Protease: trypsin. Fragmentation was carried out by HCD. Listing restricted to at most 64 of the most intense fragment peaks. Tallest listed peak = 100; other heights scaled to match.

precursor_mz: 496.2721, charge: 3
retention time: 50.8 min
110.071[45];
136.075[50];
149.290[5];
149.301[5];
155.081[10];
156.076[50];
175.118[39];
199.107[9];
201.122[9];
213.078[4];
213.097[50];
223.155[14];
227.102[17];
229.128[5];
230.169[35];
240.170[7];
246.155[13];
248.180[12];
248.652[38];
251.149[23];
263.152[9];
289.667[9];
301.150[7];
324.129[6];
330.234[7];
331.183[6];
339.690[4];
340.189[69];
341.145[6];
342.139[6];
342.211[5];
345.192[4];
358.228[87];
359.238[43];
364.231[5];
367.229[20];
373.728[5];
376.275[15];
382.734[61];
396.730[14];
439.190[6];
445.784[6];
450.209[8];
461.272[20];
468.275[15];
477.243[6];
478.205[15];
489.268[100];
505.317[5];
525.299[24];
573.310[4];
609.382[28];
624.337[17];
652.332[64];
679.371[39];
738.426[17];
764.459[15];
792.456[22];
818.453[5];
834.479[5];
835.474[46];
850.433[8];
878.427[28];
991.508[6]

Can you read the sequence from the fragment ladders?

Neutral mass 1485.794 Da (precursor m/z 496.2721, 3+).

Reading the y ions from the C-terminus, with water plus a proton (19.018) as the start:
y1 175.118: +156.100 = R
y2 246.155: +71.037 = A
y3 359.238: +113.083 = L/I
y5 609.382: +250.144 = a gap that may be H + L/I (this step gives no order)
y6 738.426: +129.044 = E
y7 835.474: +97.048 = P
Final y -> MH+: 651.33 = a gap of unknown composition

b ladder, starting at 1.007 for a proton, read from the N-terminus:
b1 358.228: +357.221 = Q with the terminal +229.16
b2 489.268: +131.040 = M
b3 652.332: +163.064 = Y
b5 878.427: +226.095 = a gap that may be E + P (this step gives no order)
b6 991.508: +113.081 = L/I

Across the two ladders, b 991.508 to the complement of y 359.238: 137.06 = H

The peptide [+229.1629]-QMYPELHIAR is the match, with a theoretical mass of 1485.797 Da. The ladders do not distinguish L from I.

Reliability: secure
Explained peaks: 110.071 Imm-H; 136.075 Imm-Y; 175.118 y1; 199.107 internal PE-28; 223.155 internal LH-28; 227.102 internal PE; 229.128 y2-17; 230.169 intact tag; 246.155 y2; 248.652 y4^2+; 251.149 internal LH; 330.234 a1; 342.211 y3-17; 358.228 b1; 359.238 y3; 364.231 internal LHI; 461.272 a2; 477.243 internal PELH; 489.268 b2; 609.382 y5; 624.337 a3; 652.332 b3; 738.426 y6; 818.453 y7-17; 835.474 y7; 850.433 a5; 878.427 b5; 991.508 b6